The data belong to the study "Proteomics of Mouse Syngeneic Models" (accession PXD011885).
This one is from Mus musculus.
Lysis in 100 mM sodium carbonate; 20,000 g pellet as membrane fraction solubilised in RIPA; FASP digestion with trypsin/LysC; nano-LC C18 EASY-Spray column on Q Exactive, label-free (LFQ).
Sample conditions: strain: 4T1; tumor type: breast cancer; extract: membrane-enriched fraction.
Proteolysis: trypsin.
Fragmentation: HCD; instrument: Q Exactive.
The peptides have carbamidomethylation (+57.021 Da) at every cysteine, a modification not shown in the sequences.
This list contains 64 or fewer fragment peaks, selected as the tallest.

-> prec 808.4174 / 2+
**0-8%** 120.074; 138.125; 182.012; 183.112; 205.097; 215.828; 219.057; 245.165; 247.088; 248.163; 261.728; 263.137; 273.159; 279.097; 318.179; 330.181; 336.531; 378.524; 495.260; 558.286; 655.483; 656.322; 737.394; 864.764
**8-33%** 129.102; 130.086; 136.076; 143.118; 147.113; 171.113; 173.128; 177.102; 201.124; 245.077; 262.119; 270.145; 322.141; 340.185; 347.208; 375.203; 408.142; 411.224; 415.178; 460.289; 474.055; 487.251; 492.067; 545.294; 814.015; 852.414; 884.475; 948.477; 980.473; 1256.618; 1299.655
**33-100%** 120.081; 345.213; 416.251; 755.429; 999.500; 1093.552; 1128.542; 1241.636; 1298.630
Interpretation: LGFGLEDEPLEAPTK
Estimated probability: 99%
Competing matches: none
Formula: C73H114N16O25 | Calculated mass: 1614.8141 Da | Error: +3.8 ppm | Share of listed intensity explained: 63% | Protein's organism: Mus musculus | Observed mass: 1614.820 Da | Order not fixed by the main ion series: L1-G2, P9-L10
Peaks accounted for: 755.429 is y7; 120.081 is imm F; 345.213 is y3; 1128.542 is y10; 999.500 is y9; 416.251 is y4; 1241.636 is y11; 375.203 is b4; 545.294 is y5; 884.475 is y8; 347.208 is a4; 270.145 is APT internal; 147.113 is y1; 411.224 is PLEA internal; 245.077 is ED internal; 171.113 is b2; 143.118 is a2; 177.102 is GF-CO internal; 262.119 is GFG internal; 340.185 is EPL internal; 130.086 is y1-NH3; 129.102 is y1-H2O; 318.179 is b3; 205.097 is GF internal; 248.163 is y2